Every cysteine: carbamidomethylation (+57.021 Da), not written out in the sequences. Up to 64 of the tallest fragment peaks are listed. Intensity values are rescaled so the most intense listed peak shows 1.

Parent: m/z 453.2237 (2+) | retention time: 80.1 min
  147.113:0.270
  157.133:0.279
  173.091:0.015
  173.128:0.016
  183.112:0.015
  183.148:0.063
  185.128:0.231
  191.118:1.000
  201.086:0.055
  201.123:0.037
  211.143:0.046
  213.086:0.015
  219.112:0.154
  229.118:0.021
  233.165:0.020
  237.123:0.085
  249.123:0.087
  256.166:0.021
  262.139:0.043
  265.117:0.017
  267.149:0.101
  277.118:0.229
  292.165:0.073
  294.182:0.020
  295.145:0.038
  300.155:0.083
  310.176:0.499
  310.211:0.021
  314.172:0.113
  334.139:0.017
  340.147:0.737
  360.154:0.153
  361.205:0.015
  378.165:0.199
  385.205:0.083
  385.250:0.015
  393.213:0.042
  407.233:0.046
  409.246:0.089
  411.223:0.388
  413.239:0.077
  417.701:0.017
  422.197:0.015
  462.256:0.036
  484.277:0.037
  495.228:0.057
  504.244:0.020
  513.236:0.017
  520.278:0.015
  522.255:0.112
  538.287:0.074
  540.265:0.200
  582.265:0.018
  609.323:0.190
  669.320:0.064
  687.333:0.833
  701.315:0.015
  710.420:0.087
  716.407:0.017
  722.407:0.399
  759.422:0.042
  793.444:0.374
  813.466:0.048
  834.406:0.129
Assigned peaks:
147.113  y1
310.176  y2
411.223  y3
540.265  y4
687.333  y5
834.406  y6
417.701  y6(2+)
219.112  b2
495.228  b4
292.165  y2-18
393.213  y3-18
522.255  y4-18
669.320  y5-18
191.118  a2
237.123  TY-28 internal
249.123  FE-28 internal
265.117  TY internal
267.149  FF-28 internal
277.118  FE internal
295.145  FF internal
360.154  FET-18 internal
378.165  FET internal
Top candidate: AFFETYK, 99%
Molecular formula: C45H60N8O12 | Monoisotopic mass: 904.4331 Da | Precursor error: -0.2 ppm | Matched intensity: 57% | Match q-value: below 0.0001 | Species: Bdellovibrio bacteriovorus

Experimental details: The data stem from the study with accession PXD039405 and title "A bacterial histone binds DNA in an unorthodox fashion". Conditions of this sample: organism: Bdellovibrio bacteriovorus; material: cells; extract: whole cell extract; method: Q Exactive, HCD, 120 min gradient. Enzymatic digestion was performed using trypsin. Fragmented using HCD.